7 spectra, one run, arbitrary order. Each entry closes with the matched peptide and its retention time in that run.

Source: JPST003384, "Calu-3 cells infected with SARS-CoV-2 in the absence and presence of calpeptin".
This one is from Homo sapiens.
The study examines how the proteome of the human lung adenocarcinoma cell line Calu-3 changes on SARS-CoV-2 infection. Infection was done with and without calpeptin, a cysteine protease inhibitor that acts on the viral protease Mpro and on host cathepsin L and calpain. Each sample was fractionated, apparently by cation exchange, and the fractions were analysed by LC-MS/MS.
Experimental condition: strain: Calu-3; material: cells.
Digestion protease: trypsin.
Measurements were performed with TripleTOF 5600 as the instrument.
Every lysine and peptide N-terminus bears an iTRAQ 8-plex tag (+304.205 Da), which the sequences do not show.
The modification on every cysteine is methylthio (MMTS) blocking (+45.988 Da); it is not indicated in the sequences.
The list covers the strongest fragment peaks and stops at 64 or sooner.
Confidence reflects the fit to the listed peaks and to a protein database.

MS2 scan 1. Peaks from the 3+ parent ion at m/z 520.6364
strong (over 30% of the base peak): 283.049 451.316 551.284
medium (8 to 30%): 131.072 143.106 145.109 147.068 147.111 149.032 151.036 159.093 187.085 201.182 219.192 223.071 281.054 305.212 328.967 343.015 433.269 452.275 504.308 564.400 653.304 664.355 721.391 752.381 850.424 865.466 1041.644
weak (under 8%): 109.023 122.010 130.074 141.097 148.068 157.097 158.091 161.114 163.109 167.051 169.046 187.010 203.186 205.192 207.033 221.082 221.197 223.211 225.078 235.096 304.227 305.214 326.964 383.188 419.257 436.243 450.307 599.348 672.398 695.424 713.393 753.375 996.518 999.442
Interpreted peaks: 451.32 [y1], 564.40 [y2], 653.30 [b3], 305.21 [whole tag], 752.38 [b4], 504.31 [b2], 433.27 [b1], 865.47 [b5]
Possible sequences:
1) QACVLMIK [99%]
RT (min): 52.1

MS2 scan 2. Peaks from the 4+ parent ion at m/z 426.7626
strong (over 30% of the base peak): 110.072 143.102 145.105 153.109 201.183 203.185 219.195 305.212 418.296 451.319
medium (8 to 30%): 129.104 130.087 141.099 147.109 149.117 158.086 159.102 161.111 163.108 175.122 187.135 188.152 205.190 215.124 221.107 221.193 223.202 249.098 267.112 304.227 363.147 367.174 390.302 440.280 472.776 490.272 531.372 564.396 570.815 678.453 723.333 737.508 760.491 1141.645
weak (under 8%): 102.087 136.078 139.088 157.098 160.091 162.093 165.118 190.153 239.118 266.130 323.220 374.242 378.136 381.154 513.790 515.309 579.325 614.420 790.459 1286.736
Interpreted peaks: 451.32 [y1], 418.30 [b1], 110.07 [imm(H)], 305.21 [whole tag], 390.30 [a1], 678.45 [y3], 760.49 [b4], 440.28 [b5-H2O^2], 367.17 [internal TQH], 531.37 [b2], 564.40 [y2], 472.78 [y5^2], 570.82 [b7^2], 614.42 [b3-H2O], 1286.74 [y8], 790.46 [y4-NH3], 513.79 [b6^2]
Possible sequences:
1) LLTQHENIK [99%]
RT (min): 37.0

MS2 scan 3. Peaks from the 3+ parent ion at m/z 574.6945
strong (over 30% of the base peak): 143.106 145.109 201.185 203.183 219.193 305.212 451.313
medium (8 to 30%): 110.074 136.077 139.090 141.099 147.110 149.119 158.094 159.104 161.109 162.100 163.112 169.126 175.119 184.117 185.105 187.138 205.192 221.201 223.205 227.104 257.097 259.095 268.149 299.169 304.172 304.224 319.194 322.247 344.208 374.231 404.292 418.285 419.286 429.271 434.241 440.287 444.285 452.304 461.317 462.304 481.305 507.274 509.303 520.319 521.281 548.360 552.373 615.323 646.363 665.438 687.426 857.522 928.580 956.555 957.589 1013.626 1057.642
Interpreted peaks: 451.31 [y1], 305.21 [whole tag], 552.37 [y2], 520.32 [b7-H2O^2], 665.44 [y3], 1057.64 [b7], 461.32 [b1], 429.27 [b5^2], 857.52 [b5], 344.21 [b3^2], 687.43 [b3]
Possible sequences:
1) RPELGVTLTK [99%]
RT (min): 38.5

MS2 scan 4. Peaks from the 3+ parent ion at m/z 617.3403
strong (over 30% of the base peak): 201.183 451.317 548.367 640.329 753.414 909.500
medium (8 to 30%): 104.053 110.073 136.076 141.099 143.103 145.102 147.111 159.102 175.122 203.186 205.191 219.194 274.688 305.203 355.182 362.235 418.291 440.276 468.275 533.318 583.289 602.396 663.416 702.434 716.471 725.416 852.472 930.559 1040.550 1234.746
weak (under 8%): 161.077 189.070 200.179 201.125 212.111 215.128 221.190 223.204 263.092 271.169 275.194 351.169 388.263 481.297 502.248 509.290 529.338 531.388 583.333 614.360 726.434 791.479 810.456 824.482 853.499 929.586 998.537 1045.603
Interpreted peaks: 548.37 [y2], 451.32 [y1], 753.41 [b4], 640.33 [b3], 909.50 [b6], 725.42 [a4], 136.08 [imm(Y)], 274.69 [y2^2], 104.05 [imm(M)], 468.28 [b1], 852.47 [b5], 440.28 [a1], 1040.55 [b7], 189.07 [internal GM], 810.46 [y4], 998.54 [y6], 824.48 [a5]
Possible sequences:
1) YDGLVGMFDPK [99%]
RT (min): 56.5

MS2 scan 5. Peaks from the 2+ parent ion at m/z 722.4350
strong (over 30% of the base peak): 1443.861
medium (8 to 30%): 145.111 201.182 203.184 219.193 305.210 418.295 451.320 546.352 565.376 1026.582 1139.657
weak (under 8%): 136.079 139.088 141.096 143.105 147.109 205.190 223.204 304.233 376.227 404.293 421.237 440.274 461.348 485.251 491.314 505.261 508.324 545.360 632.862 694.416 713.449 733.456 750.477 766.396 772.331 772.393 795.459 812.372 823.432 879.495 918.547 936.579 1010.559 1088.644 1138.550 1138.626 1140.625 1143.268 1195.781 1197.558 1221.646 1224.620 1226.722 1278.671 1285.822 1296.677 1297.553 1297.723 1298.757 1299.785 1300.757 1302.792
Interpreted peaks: 418.30 [b1], 451.32 [y1], 565.38 [b2], 1026.58 [y6], 694.42 [b3], 750.48 [y4], 491.31 [y2-NH3], 879.50 [y5]
Possible sequences:
1) LFEELGK [90%]
RT (min): 51.3

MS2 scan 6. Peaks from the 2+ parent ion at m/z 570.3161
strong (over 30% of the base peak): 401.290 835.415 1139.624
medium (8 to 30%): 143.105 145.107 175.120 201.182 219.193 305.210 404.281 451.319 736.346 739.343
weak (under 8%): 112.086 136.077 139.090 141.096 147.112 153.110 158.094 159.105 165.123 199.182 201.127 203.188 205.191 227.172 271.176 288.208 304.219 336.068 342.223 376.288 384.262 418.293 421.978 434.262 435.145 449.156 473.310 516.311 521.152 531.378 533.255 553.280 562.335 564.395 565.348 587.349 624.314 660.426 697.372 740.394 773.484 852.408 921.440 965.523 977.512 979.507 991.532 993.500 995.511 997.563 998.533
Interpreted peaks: 1139.62 [p], 401.29 [y3], 175.12 [y1], 739.34 [b4], 736.35 [y6], 404.28 [b1], 336.07 [internal CAD], 587.35 [y5], 376.29 [a1], 158.09 [y1-NH3], 271.18 [y2-NH3], 965.52 [b6], 384.26 [y3-NH3], 449.16 [internal CADL], 288.21 [y2], 516.31 [y4], 112.09 [imm(R-NH3)], 624.31 [b3], 553.28 [b2]
Possible sequences:
1) VCADLIR [99%]
RT (min): 53.0

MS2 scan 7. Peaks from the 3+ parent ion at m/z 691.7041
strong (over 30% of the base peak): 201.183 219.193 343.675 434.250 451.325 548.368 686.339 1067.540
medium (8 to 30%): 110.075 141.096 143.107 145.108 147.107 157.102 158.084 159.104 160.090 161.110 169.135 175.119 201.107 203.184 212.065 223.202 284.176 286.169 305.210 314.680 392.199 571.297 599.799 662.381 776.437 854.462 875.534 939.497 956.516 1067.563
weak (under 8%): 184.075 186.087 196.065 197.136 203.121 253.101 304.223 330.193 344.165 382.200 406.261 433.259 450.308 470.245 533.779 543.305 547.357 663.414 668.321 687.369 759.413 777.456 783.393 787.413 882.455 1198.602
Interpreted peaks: 548.37 [y2], 686.34 [b3], 434.25 [b1], 1067.54 [b7], 343.68 [b3^2], 451.33 [y1], 854.46 [a5], 392.20 [b4^2], 599.80 [b8^2], 939.50 [b6], 305.21 [whole tag], 875.53 [y5], 406.26 [a1], 882.46 [b5], 470.25 [b6^2], 668.32 [b3-H2O], 783.39 [b4], 186.09 [internal GQ], 1198.60 [b8]
Possible sequences:
1) EHDPVGQMVNNPK [99%]
RT (min): 34.0